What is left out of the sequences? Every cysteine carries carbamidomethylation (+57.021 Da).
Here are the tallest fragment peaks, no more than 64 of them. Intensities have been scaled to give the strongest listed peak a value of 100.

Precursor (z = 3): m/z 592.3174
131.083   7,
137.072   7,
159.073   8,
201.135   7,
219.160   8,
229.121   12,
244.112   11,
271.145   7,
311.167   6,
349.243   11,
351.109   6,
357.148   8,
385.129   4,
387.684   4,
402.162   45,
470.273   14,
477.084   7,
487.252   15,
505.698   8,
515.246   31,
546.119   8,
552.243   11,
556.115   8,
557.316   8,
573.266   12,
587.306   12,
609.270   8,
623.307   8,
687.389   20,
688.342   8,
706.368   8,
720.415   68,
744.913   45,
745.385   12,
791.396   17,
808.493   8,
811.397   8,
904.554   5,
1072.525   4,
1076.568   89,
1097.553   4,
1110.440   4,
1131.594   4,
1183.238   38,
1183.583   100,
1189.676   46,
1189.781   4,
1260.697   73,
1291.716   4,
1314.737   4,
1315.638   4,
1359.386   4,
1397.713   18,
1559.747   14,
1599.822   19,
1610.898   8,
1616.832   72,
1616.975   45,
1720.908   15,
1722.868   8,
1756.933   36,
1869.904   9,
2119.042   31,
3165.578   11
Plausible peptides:
* SAQDIALGDLAPTHPIR: 90%
Modified residues: none
Chemical formula: C77H127N23O25
Monoisotopic mass: 1773.9373 Da
Matched intensity: 40%
Cleavages seen: 7 of 16
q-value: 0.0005
Measured neutral mass: 1773.930 Da
Stretches of unproven order: S1-Q3, G8-D9, L10-A11, P12-R17
Fragment ions:
720.415: y6
904.554: y8
1076.568: y10
1189.676: y11
1260.697: y12
687.389: y13^2
744.913: y14^2
402.162: b4
515.246: b5
1599.822: y15-NH3
385.129: b4-NH3
131.083: a2
487.252: a5

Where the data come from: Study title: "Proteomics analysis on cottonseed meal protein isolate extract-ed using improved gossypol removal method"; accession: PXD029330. Species of origin: Gossypium hirsutum. Alkaline protein extraction and acid precipitation, then 0.34 M phosphoric acid in 95% ethanol gossypol removal. Filter-based trypsin digestion. Nano-LC C18, 75 min gradient, TripleTOF 6600 data-dependent acquisition, top 30 precursors. The sample: material: cottonseed meal protein isolate; treatment: gossypol removal (phosphoric acid in ethanol). Digestion of the proteins employed trypsin. What were the spectra measured on? TripleTOF 6600.